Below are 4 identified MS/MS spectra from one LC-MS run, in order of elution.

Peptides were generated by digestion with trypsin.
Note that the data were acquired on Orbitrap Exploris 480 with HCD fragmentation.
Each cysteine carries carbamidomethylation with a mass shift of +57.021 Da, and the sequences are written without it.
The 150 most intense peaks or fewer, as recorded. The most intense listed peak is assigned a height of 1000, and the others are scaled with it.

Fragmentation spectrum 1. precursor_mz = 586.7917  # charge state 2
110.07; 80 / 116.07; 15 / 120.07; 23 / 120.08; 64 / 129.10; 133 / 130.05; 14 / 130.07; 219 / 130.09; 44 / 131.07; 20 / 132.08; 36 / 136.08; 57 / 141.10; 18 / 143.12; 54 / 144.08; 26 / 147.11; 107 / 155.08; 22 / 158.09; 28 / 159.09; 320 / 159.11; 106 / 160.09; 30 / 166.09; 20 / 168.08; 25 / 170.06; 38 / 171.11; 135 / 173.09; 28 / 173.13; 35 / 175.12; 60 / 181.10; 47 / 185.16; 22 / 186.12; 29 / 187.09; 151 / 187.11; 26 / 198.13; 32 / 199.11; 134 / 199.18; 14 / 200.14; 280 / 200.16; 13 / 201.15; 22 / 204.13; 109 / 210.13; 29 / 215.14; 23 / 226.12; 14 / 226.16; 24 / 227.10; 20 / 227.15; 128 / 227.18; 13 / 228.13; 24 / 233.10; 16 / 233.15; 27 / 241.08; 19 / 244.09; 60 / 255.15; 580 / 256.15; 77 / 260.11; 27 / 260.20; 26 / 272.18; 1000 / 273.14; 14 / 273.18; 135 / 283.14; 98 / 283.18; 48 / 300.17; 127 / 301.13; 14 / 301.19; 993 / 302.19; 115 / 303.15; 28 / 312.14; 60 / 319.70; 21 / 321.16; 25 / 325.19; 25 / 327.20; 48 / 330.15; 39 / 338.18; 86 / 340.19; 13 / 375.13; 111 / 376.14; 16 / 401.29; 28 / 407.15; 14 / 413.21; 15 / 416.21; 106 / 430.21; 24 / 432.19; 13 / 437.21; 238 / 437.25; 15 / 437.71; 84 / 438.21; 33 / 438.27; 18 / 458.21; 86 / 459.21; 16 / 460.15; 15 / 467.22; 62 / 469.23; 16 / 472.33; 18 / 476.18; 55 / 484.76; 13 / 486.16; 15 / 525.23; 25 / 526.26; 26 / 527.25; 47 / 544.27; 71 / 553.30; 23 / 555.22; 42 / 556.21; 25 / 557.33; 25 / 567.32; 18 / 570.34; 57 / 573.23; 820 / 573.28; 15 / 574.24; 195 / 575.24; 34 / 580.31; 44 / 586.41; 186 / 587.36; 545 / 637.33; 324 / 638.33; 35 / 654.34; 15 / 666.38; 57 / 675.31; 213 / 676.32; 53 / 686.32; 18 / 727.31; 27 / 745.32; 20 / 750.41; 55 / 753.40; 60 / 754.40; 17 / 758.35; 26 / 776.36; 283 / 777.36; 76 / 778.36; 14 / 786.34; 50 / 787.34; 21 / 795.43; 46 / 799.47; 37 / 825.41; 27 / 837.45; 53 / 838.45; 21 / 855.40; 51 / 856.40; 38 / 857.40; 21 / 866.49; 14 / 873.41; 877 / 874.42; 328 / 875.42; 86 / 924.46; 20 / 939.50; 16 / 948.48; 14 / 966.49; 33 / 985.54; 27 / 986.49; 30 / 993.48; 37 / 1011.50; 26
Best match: WLPTMQDPGK (prob. 0.99)
Mods: none; Molecular formula: C53H81N13O15S; Neutral mass: 1171.569 Da
Fragment assignments:
- y1-H2O, 129.10
- y1-NH3, 130.09
- y1, 147.11
- PG internal, 155.08
- imm. W, 159.09
- imm. W 13C, 160.09
- y2-H2O, 186.12
- y2-NH3, 187.11
- y2, 204.13
- TM internal, 233.10
- QD internal, 244.09
- MQ internal, 260.11
- a2, 272.18
- a2 13C, 273.18
- y3-H2O, 283.18
- b2, 300.17
- y3, 301.19
- y3 13C, 302.19
- PTM-H2O internal, 312.14
- PTM internal, 330.15
- MQD internal, 375.13
- MQD internal 13C, 376.14
- y4, 416.21
- y8^2+, 437.21
- y8^2+ 13C, 437.71
- PTMQ internal, 458.21
- PTMQ internal 13C, 459.21
- TMQD internal, 476.18
- y5-H2O, 526.26
- y5-NH3, 527.25
- y5, 544.27
- PTMQD internal, 573.23
- PTMQD internal 13C, 574.24
- PTMQD internal 13C2, 575.24
- y6, 675.31
- y6 13C, 676.32
- y7-H2O, 758.35
- y7, 776.36
- y7 13C, 777.36
- y7 13C2, 778.36
- y8-H2O, 855.40
- y8-H2O 13C, 856.40
- y8-H2O 13C2, 857.40
- y8, 873.41
- y8 13C, 874.42
- y8 13C2, 875.42
- y9, 986.49
Likely also present: TPKPELEESLGIEYR [z=3] - y1 175.12, b2 199.11, b3 327.20, y2 338.18, y3 467.22, b5 553.30, y4 580.31, y5 637.33, b6 666.38, y6 750.41, b7 795.43, y7 837.45, b8 924.46, y8 966.49, b9 1011.50

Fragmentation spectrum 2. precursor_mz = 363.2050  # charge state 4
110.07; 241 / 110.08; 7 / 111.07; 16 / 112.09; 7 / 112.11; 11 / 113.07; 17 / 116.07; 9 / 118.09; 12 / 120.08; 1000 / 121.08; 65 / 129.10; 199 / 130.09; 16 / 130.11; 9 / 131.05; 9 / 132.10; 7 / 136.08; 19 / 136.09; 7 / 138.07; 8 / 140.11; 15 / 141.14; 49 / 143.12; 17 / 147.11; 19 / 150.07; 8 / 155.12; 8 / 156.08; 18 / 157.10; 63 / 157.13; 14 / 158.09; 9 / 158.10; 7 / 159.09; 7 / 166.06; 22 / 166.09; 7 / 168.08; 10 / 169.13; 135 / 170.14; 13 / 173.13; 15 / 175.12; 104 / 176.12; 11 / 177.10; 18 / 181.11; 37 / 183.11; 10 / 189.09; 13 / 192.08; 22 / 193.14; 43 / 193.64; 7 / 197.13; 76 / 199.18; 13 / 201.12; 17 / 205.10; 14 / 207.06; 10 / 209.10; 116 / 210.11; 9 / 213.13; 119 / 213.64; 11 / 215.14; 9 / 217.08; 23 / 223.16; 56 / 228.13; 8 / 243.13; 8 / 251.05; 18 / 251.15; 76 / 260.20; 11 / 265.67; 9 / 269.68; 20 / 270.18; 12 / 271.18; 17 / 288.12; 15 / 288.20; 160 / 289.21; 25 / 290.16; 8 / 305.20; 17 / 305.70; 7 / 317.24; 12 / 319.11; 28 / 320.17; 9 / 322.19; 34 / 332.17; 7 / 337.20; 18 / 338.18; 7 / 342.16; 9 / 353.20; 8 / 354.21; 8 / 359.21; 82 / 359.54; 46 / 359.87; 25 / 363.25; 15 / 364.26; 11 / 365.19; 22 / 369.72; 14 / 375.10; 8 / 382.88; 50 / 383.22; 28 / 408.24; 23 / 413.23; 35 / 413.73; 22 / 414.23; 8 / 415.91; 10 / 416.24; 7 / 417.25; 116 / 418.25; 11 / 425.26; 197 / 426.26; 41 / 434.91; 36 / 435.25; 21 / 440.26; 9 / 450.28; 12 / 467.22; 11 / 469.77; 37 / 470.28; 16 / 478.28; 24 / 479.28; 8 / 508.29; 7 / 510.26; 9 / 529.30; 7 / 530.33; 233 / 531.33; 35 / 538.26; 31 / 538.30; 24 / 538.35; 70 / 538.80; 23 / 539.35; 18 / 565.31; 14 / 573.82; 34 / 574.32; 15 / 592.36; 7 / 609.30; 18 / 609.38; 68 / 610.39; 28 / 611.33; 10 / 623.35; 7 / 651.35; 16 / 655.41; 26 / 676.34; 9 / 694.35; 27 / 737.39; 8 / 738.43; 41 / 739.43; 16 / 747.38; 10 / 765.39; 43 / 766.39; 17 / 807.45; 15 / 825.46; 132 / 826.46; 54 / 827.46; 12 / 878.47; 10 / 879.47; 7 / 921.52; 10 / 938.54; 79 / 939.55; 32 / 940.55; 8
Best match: FGVAHLSEALHIR (prob. 0.99)
Mods: none; Molecular formula: C66H104N20O17; Neutral mass: 1448.791 Da
Fragment assignments:
- imm. H, 110.07
- imm. H 13C, 111.07
- imm. R-NH3, 112.09
- imm. F, 120.08
- imm. F 13C, 121.08
- GV-CO internal, 129.10
- GV-CO internal 13C, 130.11
- GV internal, 157.10
- y1-NH3, 158.09
- GV internal 13C, 158.10
- LS-CO internal, 173.13
- y1, 175.12
- y1 13C, 176.12
- a2, 177.10
- AH-CO internal, 181.11
- LS-H2O internal, 183.11
- SE-CO internal, 189.09
- LS internal, 201.12
- b2, 205.10
- AH internal, 209.10
- AH internal 13C, 210.11
- y3^2+, 213.13
- y3^2+ 13C, 213.64
- SE internal, 217.08
- HL-CO internal, 223.16
- GVA internal, 228.13
- HL internal, 251.15
- y4^2+, 269.68
- y4^2+ 13C, 270.18
- y2-NH3, 271.18
- SEA internal, 288.12
- y2, 288.20
- y2 13C, 289.21
- y5^2+, 305.20
- y5^2+ 13C, 305.70
- HLS-H2O internal, 320.17
- AHL internal, 322.19
- HLS internal, 338.18
- y9^3+, 359.21
- y9^3+ 13C, 359.54
- y9^3+ 13C2, 359.87
- GVAH internal, 365.19
- y6^2+, 369.72
- y10^3+, 382.88
- y10^3+ 13C, 383.22
- y3-NH3, 408.24
- y7^2+, 413.23
- y7^2+ 13C, 413.73
- y7^2+ 13C2, 414.23
- y11^3+, 415.91
- y11^3+ 13C, 416.24
- y3, 425.26
- y3 13C, 426.26
- y12^3+, 434.91
- y12^3+ 13C, 435.25
- HLSE internal, 467.22
- y8^2+, 469.77
- y8^2+ 13C, 470.28
- y9-H2O^2+, 529.30
- y9^2+, 538.30
- y4, 538.35
- y9^2+ 13C, 538.80
- y4 13C, 539.35
- y10-NH3^2+, 565.31
- y10^2+, 573.82
- y10^2+ 13C, 574.32
- y5-NH3, 592.36
- y5, 609.38
- y5 13C, 610.39
- y6, 738.43
- y6 13C, 739.43
- y7-H2O, 807.45
- y7, 825.46
- y7 13C, 826.46
- y7 13C2, 827.46
- y8-NH3, 921.52
- y8, 938.54
- y8 13C, 939.55
- y8 13C2, 940.55

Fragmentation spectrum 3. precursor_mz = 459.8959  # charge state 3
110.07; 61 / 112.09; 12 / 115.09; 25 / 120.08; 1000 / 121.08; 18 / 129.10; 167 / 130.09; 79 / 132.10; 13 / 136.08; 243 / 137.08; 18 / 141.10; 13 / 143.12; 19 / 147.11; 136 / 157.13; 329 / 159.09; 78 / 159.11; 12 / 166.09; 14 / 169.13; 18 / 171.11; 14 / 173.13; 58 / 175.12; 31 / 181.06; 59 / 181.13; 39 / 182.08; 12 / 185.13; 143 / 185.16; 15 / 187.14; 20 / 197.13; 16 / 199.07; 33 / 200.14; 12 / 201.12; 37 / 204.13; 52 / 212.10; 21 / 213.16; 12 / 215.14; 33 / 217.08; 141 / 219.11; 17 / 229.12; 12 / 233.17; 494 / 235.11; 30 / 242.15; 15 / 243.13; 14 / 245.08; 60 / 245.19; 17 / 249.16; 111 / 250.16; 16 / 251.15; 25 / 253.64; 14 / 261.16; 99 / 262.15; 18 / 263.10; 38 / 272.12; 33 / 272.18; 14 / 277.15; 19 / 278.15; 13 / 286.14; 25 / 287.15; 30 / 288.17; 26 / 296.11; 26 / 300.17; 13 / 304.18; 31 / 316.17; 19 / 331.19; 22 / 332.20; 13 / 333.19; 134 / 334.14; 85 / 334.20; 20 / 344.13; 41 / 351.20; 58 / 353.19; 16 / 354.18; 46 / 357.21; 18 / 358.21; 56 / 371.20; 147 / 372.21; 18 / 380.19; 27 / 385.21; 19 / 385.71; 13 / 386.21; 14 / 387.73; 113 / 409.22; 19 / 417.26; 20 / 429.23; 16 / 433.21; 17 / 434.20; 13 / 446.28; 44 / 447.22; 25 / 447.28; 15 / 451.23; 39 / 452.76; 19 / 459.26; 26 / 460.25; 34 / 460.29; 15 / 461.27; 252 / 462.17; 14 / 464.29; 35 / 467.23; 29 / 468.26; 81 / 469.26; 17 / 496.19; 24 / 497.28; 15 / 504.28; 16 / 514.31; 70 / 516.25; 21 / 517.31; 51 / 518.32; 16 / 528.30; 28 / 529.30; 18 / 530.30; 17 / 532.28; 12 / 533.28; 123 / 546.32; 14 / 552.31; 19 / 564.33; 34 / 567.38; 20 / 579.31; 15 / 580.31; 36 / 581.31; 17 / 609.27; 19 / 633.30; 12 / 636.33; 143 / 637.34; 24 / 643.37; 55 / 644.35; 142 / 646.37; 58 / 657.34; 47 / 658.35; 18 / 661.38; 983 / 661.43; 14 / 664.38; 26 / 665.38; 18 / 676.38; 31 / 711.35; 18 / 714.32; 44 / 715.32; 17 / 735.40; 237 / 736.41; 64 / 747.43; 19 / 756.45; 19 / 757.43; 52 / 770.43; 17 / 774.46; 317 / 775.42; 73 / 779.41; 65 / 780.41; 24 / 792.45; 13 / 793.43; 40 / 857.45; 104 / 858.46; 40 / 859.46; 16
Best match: DEYISIEHLMK (prob. 0.90)
Mods: none; Molecular formula: C61H96N14O20S; Neutral mass: 1376.666 Da
Fragment assignments:
- imm. H, 110.07
- y1-H2O, 129.10
- y1-NH3, 130.09
- imm. Y, 136.08
- imm. Y 13C, 137.08
- y1, 147.11
- a2, 217.08
- b2, 245.08
- y2, 278.15
- y6^2+, 385.71
- y7^2+, 429.23
- y4, 528.30
- y4 13C, 529.30
- y5, 657.34
- y5 13C, 658.35
- y6, 770.43
- y7, 857.45
- y7 13C, 858.46
- y7 13C2, 859.46

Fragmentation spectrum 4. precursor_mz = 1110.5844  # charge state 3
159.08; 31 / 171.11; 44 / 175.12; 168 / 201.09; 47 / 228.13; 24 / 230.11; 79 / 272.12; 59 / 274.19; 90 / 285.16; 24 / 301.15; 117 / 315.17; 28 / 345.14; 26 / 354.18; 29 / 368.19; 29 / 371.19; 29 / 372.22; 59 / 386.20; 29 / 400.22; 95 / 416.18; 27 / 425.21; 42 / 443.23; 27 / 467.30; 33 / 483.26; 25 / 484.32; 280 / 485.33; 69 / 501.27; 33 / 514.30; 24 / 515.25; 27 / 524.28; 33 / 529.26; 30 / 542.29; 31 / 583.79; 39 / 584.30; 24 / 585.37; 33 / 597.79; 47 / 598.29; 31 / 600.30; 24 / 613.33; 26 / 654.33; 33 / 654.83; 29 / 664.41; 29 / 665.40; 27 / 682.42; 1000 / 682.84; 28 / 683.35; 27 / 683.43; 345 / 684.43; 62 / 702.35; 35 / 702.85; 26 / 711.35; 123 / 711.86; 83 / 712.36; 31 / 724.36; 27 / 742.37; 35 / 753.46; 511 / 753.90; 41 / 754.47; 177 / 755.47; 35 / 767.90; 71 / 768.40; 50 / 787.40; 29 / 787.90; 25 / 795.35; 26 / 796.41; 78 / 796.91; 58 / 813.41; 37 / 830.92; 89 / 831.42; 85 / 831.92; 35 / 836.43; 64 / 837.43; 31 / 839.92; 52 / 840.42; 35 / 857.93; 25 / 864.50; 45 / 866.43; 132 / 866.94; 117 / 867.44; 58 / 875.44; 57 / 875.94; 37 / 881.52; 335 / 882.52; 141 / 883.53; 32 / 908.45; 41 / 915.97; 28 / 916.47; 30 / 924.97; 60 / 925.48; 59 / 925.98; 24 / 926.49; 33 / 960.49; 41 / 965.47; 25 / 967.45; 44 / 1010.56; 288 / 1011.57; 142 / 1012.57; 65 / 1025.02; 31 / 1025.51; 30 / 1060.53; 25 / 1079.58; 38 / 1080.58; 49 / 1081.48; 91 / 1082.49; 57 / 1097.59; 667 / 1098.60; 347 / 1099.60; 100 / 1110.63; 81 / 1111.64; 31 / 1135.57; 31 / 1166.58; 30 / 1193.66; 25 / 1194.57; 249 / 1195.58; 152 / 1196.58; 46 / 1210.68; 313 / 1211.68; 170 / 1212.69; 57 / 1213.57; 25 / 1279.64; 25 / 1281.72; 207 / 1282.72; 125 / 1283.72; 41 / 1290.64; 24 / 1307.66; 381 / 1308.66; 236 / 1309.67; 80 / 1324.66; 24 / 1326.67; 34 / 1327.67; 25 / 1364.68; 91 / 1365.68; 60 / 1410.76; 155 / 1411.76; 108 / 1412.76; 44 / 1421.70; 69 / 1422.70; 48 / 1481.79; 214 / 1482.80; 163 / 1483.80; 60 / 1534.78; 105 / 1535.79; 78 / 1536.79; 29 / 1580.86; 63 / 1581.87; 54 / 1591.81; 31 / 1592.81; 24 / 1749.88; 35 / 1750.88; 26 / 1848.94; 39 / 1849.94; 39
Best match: TGAAVTAEEHNIIGGLGSAVAEALSEQAPTPLVR (prob. 0.99)
Mods: none; Molecular formula: C143H237N41O50; Neutral mass: 3328.731 Da
Fragment assignments:
- b2, 159.08
- AV internal, 171.11
- y1, 175.12
- AE internal, 201.09
- NI internal, 228.13
- b3, 230.11
- AEA internal, 272.12
- y2, 274.19
- GGLG internal, 285.16
- b4, 301.15
- GLGS internal, 315.17
- SEQ internal, 345.14
- AVAE internal, 371.19
- a5, 372.22
- b5, 400.22
- SEQA internal, 416.18
- y4-NH3, 467.30
- b6-H2O, 483.26
- y4, 484.32
- y4 13C, 485.33
- b6, 501.27
- y5, 585.37
- b12^2+, 597.79
- b12^2+ 13C, 598.29
- b13^2+, 654.33
- y6-H2O, 664.41
- y6-NH3, 665.40
- y6, 682.42
- b14^2+, 682.84
- b14^2+ 13C, 683.35
- y6 13C, 683.43
- y6 13C2, 684.43
- b15-H2O^2+, 702.35
- b15-H2O^2+ 13C, 702.85
- b15^2+, 711.35
- b15^2+ 13C, 711.86
- b15^2+ 13C2, 712.36
- y7, 753.46
- y7 13C, 754.47
- y7 13C2, 755.47
- b16^2+, 767.90
- b16^2+ 13C, 768.40
- b17-H2O^2+, 787.40
- b17-H2O^2+ 13C, 787.90
- b17^2+, 796.41
- b17^2+ 13C, 796.91
- b18-H2O^2+, 830.92
- b18-H2O^2+ 13C, 831.42
- b18-H2O^2+ 13C2, 831.92
- b18^2+, 839.92
- b18^2+ 13C, 840.42
- y8-NH3, 864.50
- b19-H2O^2+, 866.43
- b19-H2O^2+ 13C, 866.94
- b19-H2O^2+ 13C2, 867.44
- b19^2+, 875.44
- b19^2+ 13C, 875.94
- y8, 881.52
- y8 13C, 882.52
- y8 13C2, 883.53
- b20-H2O^2+, 915.97
- b20-H2O^2+ 13C, 916.47
- b20^2+, 924.97
- b20^2+ 13C, 925.48
- b20^2+ 13C2, 925.98
- b21^2+, 960.49
- b10, 967.45
- y9, 1010.56
- y9 13C, 1011.57
- y9 13C2, 1012.57
- b22^2+, 1025.02
- b22^2+ 13C, 1025.51
- b23^2+, 1060.53
- y10-H2O, 1079.58
- y10-NH3, 1080.58
- b11, 1081.48
- b11 13C, 1082.49
- y10, 1097.59
- y10 13C, 1098.60
- y10 13C2, 1099.60
- a12, 1166.58
- y11-NH3, 1193.66
- b12, 1194.57
- b12 13C, 1195.58
- b12 13C2, 1196.58
- y11, 1210.68
- y11 13C, 1211.68
- y11 13C2, 1212.69
- y12, 1281.72
- y12 13C, 1282.72
- y12 13C2, 1283.72
- b13-NH3, 1290.64
- b13, 1307.66
- b13 13C, 1308.66
- b13 13C2, 1309.67
- b28^2+, 1324.66
- b14, 1364.68
- b14 13C, 1365.68
- y13, 1410.76
- y13 13C, 1411.76
- y13 13C2, 1412.76
- b15, 1421.70
- b15 13C, 1422.70
- y14, 1481.79
- y14 13C, 1482.80
- y14 13C2, 1483.80
- b16, 1534.78
- b16 13C, 1535.79
- b16 13C2, 1536.79
- y15, 1580.86
- y15 13C, 1581.87
- b17, 1591.81
- b17 13C, 1592.81
- b19, 1749.88
- b19 13C, 1750.88
- b20, 1848.94
- b20 13C, 1849.94